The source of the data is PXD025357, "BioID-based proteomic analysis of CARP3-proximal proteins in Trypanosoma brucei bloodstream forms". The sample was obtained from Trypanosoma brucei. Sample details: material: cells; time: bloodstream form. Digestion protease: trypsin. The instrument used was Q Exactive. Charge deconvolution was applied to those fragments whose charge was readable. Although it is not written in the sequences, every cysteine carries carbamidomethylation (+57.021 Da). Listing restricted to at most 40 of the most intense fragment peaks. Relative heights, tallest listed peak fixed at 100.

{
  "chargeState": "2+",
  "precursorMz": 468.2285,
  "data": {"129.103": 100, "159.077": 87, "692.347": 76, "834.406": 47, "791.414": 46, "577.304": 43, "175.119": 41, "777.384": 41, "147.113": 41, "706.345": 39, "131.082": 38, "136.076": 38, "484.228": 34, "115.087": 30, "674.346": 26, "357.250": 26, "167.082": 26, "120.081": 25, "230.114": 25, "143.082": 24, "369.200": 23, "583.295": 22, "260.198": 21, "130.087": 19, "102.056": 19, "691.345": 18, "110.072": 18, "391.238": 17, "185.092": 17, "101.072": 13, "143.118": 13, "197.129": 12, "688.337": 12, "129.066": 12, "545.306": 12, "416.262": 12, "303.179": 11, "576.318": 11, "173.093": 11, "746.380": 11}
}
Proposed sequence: TGAEGQ(deam)MLK
ID confidence: 95%
Not ruled out: n/a
Modified residues: deamidation on Q6
Molecular formula: C38H66N10O15S
Theoretical neutral mass: 934.4430 Da
Bonds covered: 7 of 8
Protein match: Kinesin-like protein (Tb10.61.1750, Q388B7)
Protein positions: 727-735
Labelled peaks:
- 129.10: y(1)-H2O
- 159.08: b(2)
- 834.41: y(8)
- 577.30: y(5)
- 777.38: y(7)
- 147.11: y(1)
- 706.35: y(6)
- 131.08: a(2)
- 230.11: b(3)
- 260.20: y(2)
- 130.09: y(1)-NH3
- 102.06: E immonium
- 391.24: y(3)
- 688.34: y(6)-H2O